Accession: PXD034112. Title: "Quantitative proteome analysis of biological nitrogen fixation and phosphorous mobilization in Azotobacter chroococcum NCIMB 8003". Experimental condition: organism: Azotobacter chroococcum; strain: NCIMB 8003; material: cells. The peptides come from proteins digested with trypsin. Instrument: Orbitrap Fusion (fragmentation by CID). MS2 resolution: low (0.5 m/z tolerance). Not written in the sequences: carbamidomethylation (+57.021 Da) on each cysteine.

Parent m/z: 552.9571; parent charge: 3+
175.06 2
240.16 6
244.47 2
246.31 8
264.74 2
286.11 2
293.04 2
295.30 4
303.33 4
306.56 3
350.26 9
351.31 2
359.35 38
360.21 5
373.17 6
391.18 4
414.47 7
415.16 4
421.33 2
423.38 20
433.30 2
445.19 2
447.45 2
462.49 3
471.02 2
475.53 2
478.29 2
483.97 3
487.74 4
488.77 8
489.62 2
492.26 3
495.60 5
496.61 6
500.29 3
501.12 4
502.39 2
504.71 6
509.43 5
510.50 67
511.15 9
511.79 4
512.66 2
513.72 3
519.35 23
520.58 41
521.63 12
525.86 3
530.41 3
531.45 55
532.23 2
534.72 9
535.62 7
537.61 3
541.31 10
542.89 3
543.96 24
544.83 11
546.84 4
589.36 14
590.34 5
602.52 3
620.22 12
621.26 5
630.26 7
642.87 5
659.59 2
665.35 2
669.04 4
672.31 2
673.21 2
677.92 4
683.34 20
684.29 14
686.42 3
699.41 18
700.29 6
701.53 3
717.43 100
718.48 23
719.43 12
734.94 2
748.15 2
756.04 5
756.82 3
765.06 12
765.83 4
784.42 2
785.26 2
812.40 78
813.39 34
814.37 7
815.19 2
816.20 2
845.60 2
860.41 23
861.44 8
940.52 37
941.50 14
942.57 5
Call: SREFYEKPTSERK, probability 99%
Mods: none; Formula: C72H113N21O24; Monoisotopic mass: 1655.8267 Da; Mass error: +13.7 ppm; Cleavages seen: 7 of 12; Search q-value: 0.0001; Precursor neutral mass: 1655.849 Da
Peak annotations:
303.33,y2
519.35,y4
717.43,y6
359.35,y6(2+)
845.60,y7
423.38,y7(2+)
642.87,y10(2+)
373.17,b3
683.34,b5
812.40,b6
940.52,b7
677.92,b11(2+)
756.04,b12(2+)
350.26,y6-H2O(2+)
510.50,b8-H2O(2+)
718.48,y6 isotope
813.39,b6 isotope
941.50,b7 isotope